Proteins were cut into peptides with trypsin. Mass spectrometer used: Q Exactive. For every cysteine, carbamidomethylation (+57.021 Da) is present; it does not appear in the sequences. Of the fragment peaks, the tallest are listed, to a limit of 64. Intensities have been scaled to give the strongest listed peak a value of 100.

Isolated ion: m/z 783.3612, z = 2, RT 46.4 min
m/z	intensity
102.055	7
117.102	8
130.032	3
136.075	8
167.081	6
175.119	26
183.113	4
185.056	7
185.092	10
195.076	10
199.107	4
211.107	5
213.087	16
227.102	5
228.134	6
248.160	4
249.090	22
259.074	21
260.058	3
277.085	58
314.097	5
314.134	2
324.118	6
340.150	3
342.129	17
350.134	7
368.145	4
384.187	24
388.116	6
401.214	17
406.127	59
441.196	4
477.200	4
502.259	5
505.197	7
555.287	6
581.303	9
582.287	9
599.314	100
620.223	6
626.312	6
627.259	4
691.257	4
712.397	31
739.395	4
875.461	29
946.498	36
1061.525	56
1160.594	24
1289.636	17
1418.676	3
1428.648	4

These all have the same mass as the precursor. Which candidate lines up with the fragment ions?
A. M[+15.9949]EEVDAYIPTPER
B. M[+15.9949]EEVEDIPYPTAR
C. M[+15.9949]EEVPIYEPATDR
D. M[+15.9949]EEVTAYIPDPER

Answer: A

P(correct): 99%
Fragment ions:
- y1+, 175.119
- y3+, 401.214
- y4+, 502.259
- y5+, 599.314
- y6+, 712.397
- y7+, 875.461
- y8+, 946.498
- y9+, 1061.525
- y10+, 1160.594
- y11+, 1289.636
- y12+, 1418.676
- b2+, 277.085
- b3+, 406.127
- b4+, 505.197
- b5+, 620.223
- b6+, 691.257
- y3-NH3+, 384.187
- y5-H2O+, 581.303
- y5-NH3+, 582.287
- b2-CH4SO+, 213.087
- b2-H2O+, 259.074
- b3-CH4SO+, 342.129
- b3-H2O+, 388.116
- b4-CH4SO+, 441.196
- b6-CH4SO+, 627.259
- a2+, 249.090
- a4+, 477.200
- PT internal, 199.107
- PE internal, 227.102
- DAY internal, 350.134
- immonium E, 102.055
- immonium Y, 136.075